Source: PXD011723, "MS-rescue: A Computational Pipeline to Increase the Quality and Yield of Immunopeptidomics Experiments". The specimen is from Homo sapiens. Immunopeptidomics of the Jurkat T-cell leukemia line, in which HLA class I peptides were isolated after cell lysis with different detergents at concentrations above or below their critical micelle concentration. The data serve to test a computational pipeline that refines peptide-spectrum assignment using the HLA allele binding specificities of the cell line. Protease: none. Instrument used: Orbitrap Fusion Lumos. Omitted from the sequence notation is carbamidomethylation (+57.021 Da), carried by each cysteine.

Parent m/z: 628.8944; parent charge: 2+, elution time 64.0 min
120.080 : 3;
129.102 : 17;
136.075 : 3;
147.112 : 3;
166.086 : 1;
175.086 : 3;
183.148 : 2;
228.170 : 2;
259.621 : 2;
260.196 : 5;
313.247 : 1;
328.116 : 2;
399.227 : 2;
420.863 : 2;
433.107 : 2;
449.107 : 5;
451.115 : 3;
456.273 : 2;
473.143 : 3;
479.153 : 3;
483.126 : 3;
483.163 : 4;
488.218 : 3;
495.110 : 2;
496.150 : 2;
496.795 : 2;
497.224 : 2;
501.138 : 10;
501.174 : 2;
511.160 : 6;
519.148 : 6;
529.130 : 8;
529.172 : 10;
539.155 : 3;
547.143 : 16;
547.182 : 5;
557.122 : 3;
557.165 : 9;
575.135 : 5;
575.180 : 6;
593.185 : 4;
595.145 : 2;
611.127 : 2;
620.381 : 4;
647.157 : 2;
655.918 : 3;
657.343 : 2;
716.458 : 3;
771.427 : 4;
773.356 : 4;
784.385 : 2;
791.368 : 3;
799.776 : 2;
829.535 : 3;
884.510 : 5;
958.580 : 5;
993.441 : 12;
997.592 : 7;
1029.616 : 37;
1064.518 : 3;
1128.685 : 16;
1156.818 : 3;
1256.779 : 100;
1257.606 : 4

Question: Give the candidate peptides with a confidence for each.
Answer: KVAEITELILK
Confidence in the match: almost certain, 99%

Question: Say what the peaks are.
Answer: y1 (147.112), y2 (260.196), y6 (716.458), y7 (829.535), y8 (958.580), y9 (1029.616), y10 (1128.685), b2 (228.170), b7 (771.427), b8 (884.510), b9 (997.592), y1-H2O (129.102), precursor-NH3++ (620.381), precursor (1256.779)

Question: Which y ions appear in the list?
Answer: y1, y2, y6, y7, y8, y9 and y10.